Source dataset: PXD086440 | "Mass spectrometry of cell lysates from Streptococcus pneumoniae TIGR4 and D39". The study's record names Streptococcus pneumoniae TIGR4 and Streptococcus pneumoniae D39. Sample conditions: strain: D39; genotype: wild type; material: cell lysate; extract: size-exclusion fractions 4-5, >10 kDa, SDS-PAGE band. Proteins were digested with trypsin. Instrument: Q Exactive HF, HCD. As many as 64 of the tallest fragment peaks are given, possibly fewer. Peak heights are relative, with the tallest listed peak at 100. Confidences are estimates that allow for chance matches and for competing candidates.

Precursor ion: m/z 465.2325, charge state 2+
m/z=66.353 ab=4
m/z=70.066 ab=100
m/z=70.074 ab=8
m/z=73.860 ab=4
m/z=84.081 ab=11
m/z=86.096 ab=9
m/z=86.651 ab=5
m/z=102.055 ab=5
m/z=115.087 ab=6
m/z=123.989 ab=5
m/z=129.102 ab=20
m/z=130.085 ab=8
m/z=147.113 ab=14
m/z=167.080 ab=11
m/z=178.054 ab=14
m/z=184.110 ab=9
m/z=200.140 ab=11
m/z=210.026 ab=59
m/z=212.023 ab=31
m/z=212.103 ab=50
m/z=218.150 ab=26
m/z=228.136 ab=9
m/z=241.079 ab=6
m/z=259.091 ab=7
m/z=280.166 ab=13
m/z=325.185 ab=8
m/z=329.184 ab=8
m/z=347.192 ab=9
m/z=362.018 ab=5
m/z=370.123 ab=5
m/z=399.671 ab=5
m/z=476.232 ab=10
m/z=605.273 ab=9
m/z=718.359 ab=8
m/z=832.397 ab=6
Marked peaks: y1 (147.11), y2 (218.15), y3 (347.19), y4 (476.23), y5 (605.27), y6 (718.36), y7 (832.40), b2 (212.10), b3 (325.19), y1-H2O (129.10), y1-NH3 (130.09), y2-H2O (200.14), y3-H2O (329.18), a2 (184.11), int. EE-H2O (241.08), int. EE (259.09), imm P (70.07), imm K-NH3 (84.08), imm L/I (86.10), imm E (102.06)
Candidate: PNIEEEAK - very high, 99%
Mods: none | Calculated mass: 928.4502 Da | Mass error: +0.3 ppm | Explained intensity: 65% | Bond coverage: 7 of 7 | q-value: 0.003